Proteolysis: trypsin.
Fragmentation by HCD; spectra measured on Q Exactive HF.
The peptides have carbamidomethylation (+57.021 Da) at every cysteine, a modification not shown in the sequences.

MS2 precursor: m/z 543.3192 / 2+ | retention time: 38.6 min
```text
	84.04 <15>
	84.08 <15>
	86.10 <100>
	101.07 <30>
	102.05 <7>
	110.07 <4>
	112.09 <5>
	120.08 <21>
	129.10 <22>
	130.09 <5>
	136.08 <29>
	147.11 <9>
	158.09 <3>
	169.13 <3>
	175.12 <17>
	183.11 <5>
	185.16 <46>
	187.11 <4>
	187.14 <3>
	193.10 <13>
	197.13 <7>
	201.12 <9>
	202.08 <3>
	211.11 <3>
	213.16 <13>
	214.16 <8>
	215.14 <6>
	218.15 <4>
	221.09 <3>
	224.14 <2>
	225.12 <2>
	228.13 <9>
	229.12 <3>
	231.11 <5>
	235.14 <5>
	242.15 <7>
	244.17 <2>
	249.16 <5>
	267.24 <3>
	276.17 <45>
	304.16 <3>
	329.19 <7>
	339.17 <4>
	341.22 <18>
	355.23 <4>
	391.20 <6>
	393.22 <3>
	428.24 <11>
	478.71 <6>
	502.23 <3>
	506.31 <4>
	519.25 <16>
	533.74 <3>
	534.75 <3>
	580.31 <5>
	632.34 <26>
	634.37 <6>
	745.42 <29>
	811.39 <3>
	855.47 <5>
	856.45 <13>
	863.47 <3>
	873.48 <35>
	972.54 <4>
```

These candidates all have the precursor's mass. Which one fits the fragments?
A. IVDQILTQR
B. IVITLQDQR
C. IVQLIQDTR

C
Match counts for b and y ions: 4 for A, 4 for B and 9 for C.

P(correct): 0.99
Annotated peaks:
y1 175.12
y2 276.17
y3 391.20
y4 519.25
y5 632.34
y6 745.42
y7 873.48
b2 213.16
b3 341.22
y1-NH3 158.09
y4-NH3 502.23
y7-H2O 855.47
y7-NH3 856.45
y7-H2O++ 428.24
a2 185.16
QL-CO internal 214.16
VQ internal 228.13
QL internal 242.15
QLI internal 355.23
immonium Q-NH3 84.04
immonium L/I 86.10
immonium Q 101.07
immonium R-NH3 112.09